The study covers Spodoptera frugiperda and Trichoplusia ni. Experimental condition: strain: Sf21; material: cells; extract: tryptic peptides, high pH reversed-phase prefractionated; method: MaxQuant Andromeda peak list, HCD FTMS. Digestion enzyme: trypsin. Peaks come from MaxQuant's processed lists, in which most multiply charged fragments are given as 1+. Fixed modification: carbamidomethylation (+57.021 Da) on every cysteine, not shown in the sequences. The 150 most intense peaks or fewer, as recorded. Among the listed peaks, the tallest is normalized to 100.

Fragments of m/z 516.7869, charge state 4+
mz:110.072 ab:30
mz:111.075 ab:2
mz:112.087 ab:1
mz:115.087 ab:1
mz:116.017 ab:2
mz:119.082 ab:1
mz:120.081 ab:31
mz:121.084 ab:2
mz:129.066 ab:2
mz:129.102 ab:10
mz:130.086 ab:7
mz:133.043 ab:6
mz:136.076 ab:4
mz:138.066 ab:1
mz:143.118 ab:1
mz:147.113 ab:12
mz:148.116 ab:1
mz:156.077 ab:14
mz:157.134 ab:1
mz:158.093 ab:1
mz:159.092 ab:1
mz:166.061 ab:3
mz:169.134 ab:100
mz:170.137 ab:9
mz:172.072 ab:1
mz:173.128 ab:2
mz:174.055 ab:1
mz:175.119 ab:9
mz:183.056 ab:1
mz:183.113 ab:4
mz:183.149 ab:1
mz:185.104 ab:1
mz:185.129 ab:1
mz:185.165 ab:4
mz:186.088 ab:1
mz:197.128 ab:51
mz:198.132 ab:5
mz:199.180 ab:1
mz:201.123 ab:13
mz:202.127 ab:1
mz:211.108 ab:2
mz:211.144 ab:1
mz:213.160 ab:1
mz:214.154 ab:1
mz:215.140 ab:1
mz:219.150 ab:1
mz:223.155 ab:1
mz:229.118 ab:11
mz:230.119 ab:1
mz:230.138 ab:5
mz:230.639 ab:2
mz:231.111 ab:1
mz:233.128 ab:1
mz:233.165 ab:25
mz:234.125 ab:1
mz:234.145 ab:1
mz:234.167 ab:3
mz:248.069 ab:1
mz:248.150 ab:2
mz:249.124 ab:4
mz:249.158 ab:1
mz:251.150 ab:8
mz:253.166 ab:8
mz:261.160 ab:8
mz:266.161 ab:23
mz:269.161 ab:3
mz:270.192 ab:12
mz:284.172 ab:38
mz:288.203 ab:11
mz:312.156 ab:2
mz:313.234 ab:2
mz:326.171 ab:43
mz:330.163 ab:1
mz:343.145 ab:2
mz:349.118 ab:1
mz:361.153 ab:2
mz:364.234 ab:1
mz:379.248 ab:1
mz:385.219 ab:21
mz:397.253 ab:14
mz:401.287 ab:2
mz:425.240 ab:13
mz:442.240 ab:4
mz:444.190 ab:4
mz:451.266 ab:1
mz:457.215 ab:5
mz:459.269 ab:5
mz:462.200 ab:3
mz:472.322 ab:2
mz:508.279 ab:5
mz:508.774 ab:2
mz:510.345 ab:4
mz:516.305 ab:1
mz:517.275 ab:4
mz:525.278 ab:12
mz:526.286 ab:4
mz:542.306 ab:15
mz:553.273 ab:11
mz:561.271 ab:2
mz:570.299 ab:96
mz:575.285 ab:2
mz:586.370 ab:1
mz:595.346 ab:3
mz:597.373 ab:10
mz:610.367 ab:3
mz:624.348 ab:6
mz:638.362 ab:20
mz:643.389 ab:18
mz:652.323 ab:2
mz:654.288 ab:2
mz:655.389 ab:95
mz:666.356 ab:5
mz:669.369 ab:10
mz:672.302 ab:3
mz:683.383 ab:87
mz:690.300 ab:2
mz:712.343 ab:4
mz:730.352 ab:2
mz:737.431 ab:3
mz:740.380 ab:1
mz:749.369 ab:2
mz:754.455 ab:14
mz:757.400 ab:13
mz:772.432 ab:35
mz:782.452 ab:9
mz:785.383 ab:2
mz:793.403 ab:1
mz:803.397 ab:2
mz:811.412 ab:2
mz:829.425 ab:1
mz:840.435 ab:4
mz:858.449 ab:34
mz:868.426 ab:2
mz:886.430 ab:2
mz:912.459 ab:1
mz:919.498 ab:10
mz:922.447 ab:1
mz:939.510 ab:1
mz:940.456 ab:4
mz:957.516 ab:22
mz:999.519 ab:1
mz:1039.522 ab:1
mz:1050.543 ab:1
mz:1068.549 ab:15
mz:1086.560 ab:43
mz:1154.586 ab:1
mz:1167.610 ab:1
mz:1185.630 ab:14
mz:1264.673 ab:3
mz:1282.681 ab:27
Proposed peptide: IRNGEIVPVEVTCSLIHK [0.99]
Modified residues: only the fixed ones; Elemental formula: C90H154N26O27S; Calculated monoisotopic mass: 2063.1197 Da; Precursor mass error: -0.6 ppm; Share of listed intensity explained: 73%; Backbone bonds with an ion: 14 of 17; Protein: UMP-CMP kinase (LOC113505327, A0A7E5WT56); Position in protein: 72-89; Protein's organism: Trichoplusia ni; Measured neutral mass: 2063.118 Da
What each peak is: 110.072 = immonium H; 111.075 = immonium H 13C; 112.087 = immonium R-NH3; 129.102 = y1-H2O; 130.086 = y1-NH3; 133.043 = immonium C(cam); 147.113 = y1; 148.116 = y1 13C; 169.134 = int(VP-CO); 170.137 = int(VP-CO) 13C; 172.072 = int(NG); 173.128 = int(VT-CO); 183.113 = int(VT-H2O); 185.165 = int(IV-CO); 197.128 = int(VP); 198.132 = int(VP) 13C; 201.123 = int(VT); 202.127 = int(VT) 13C; 211.108 = int(VE-H2O); 213.160 = int(IV); 223.155 = int(IH-CO); 229.118 = int(VE); 230.119 = int(VE) 13C; 248.069 = int(CS); 251.150 = int(IH); 253.166 = b2-NH3; 266.161 = y2-H2O; 270.192 = b2; 284.172 = y2; 312.156 = int(EVT-H2O); 326.171 = int(PVE); 330.163 = int(EVT); 343.145 = int(VTC-H2O); 349.118 = int(TCS); 361.153 = int(VTC); 364.234 = int(LIH); 379.248 = y3-H2O; 397.253 = y3; 425.240 = int(VPVE); 451.266 = int(SLIH); 457.215 = int(RNGE); 462.200 = int(TCSL); 510.345 = y4; 526.286 = int(PVEVT); 542.306 = a5; 553.273 = b5-NH3; 570.299 = b5; 597.373 = y5; 655.389 = a6; 666.356 = b6-NH3; 683.383 = b6; 740.380 = y6-NH3; 754.455 = a7; 757.400 = y6; 782.452 = b7; 840.435 = y7-H2O; 858.449 = y7; 939.510 = y8-H2O; 957.516 = y8; 1068.549 = y9-H2O; 1086.560 = y9; 1167.610 = y10-H2O; 1185.630 = y10; 1264.673 = y11-H2O; 1282.681 = y11